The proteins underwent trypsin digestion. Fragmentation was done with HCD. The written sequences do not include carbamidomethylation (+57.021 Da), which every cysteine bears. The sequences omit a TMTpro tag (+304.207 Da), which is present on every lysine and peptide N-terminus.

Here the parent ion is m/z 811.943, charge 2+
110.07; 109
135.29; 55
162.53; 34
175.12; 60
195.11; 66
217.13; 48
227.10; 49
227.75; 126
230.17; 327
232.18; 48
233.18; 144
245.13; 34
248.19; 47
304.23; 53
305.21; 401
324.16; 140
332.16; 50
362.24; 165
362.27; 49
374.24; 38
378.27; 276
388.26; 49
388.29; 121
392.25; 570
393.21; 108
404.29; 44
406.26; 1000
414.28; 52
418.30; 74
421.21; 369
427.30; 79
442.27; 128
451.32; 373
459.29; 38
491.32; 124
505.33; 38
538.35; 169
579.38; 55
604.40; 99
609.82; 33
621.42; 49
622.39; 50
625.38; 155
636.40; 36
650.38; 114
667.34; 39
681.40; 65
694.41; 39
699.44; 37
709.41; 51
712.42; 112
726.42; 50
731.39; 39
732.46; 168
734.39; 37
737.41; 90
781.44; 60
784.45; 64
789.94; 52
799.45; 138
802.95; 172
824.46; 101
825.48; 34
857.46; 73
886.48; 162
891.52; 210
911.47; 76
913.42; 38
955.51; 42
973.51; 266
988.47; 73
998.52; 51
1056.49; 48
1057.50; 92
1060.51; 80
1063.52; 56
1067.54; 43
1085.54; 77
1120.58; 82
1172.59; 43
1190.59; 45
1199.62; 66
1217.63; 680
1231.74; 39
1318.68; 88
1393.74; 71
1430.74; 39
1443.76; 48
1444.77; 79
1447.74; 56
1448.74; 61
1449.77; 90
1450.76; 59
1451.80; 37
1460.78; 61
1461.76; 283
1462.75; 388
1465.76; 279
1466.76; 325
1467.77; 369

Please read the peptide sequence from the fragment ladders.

With a charge of 2+, the precursor at m/z 811.943 amounts to 1621.871 Da as a neutral molecule.

y ladder as read from the C-terminus, with water plus a proton (19.018) as the base:
y1 451.32: +432.30 = K(+304.21)
y2 538.35: +87.03 = S
y3 625.38: +87.03 = S
y4 712.42: +87.04 = S
y5 799.45: +87.03 = S
y6 886.48: +87.03 = S
y7 973.51: +87.03 = S
y8 1120.58: +147.07 = F
y9 1217.63: +97.05 = P
Beyond the last y ion, up to the whole peptide (MH+): 405.25 = T with the terminal +304.21

b fragments, read from the N-terminus, starting with one proton (1.007):
b1 406.26: +405.25 = T with the terminal +304.21
b3 650.38: +244.12 = a gap consistent with F + P, or L/I + M
b4 737.41: +87.03 = S
b5 824.46: +87.05 = S
b6 911.47: +87.01 = S
b7 998.52: +87.05 = S
b8 1085.54: +87.02 = S
b9 1172.59: +87.05 = S
From the last b ion up to MH+ less water: 432.28 = K(+304.21)

TPFSSSSSSK matches; calculated mass 1621.881 Da.

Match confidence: very likely, 90%
Fragment assignments: {"305.21": "intact tag", "332.16": "internal PFS", "378.27": "a1", "406.26": "b1", "451.32": "y1", "538.35": "y2", "622.39": "a3", "625.38": "y3", "650.38": "b3", "694.41": "y4-H2O", "712.42": "y4", "737.41": "b4", "781.44": "y5-H2O", "799.45": "y5", "802.95": "precursor-H2O^2+", "824.46": "b5", "886.48": "y6", "911.47": "b6", "955.51": "y7-H2O", "973.51": "y7", "998.52": "b7", "1067.54": "b8-H2O", "1085.54": "b8", "1120.58": "y8", "1172.59": "b9", "1199.62": "y9-H2O", "1217.63": "y9"}